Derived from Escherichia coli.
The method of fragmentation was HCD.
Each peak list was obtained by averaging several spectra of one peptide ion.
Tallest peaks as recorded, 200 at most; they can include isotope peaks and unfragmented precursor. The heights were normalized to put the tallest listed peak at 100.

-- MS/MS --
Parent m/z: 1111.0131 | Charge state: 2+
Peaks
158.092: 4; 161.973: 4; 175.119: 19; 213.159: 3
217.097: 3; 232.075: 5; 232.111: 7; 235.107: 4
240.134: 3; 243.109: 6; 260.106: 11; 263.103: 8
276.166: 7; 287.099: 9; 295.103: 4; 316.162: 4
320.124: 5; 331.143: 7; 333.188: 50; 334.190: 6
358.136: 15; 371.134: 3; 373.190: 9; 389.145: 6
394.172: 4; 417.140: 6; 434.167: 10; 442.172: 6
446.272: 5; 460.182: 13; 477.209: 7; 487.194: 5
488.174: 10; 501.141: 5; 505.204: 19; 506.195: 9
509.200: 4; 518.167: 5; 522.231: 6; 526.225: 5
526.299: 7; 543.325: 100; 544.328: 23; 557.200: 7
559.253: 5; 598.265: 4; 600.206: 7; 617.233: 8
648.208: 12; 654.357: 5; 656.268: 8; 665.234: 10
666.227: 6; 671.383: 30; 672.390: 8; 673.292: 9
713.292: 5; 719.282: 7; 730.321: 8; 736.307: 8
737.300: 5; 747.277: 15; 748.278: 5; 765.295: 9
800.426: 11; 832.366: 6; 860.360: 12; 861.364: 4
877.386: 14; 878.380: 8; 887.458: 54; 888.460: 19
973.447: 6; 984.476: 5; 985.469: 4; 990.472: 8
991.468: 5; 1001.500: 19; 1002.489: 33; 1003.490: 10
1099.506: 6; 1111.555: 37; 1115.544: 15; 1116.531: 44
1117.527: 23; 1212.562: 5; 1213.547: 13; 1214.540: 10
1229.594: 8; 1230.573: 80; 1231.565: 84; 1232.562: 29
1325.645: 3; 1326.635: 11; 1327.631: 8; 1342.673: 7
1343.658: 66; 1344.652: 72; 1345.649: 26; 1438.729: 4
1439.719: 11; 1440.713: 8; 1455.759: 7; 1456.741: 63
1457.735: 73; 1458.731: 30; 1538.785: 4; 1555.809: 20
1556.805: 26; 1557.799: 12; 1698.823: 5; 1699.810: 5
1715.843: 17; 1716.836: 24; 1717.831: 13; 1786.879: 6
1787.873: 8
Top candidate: FDGNAC(cam)VLLN(deam)NN(deam)SEQPIGTR
Probability correct: 35%
Next best: FDGNAC(cam)VLLN(deam)N(deam)NSEQPIGTR, 35%; FDGN(deam)AC(cam)VLLNNN(deam)SEQPIGTR, 15%; FDGN(deam)AC(cam)VLLNN(deam)NSEQPIGTR, 10%
The doubt is over which residue is modified.
Protein's organism: Escherichia coli
Interpreted peaks under the best match:
mz,ion
175.119,y1 +R
276.166,y2 +T
333.188,y3 +G
446.272,y4 +I
543.325,y5 +P
671.383,y6 +Q
800.426,y7 +E
887.458,y8 +S
1002.489,y9 +N(deam)
1116.531,y10 +N
1231.565,y11 +N(deam)
1457.735,y13 +LL
1556.805,y14 +V
1716.836,y15 +C(cam)
1787.873,y16 +A
263.103,b2 +FD
320.124,b3 +G
434.167,b4 +N
505.204,b5 +A
665.234,b6 +C(cam)
877.386,b8 +VL
990.472,b9 +L
158.092,y1-NH3
316.162,y3-NH3
526.299,y5-NH3
654.357,y6-NH3
984.476,y9-H2O
1099.506,y10-NH3
1213.547,y11-H2O
1326.635,y12-H2O
1439.719,y13-H2O
1538.785,y14-H2O
1698.823,y15-H2O
417.140,b4-NH3
487.194,b5-H2O
488.174,b5-NH3
648.208,b6-NH3
747.277,b7-NH3
860.360,b8-NH3
973.447,b9-NH3
235.107,a2
477.209,a5
213.159,int(VL)
232.075,int(AC(cam))
232.111,int(C(cam)V-CO)
243.109,int(GNA)
260.106,int(C(cam)V)
287.099,int(DGN)
331.143,int(AC(cam)V)
358.136,int(DGNA)
373.190,int(C(cam)VL)
334.190,y3 M+1
544.328,y5 M+1
666.227,b6 M+1
672.390,y6 M+1
748.278,b7-NH3 M+1
861.364,b8-NH3 M+1
878.380,b8 M+1
888.460,y8 M+1
985.469,y9-H2O M+1
991.468,b9 M+1
1003.490,y9 M+1
1117.527,y10 M+1
1214.540,y11-H2O M+1
1232.562,y11 M+1
1327.631,y12-H2O M+1
1440.713,y13-H2O M+1
1458.731,y13 M+1
1557.799,y14 M+1
1699.810,y15-H2O M+1
1717.831,y15 M+1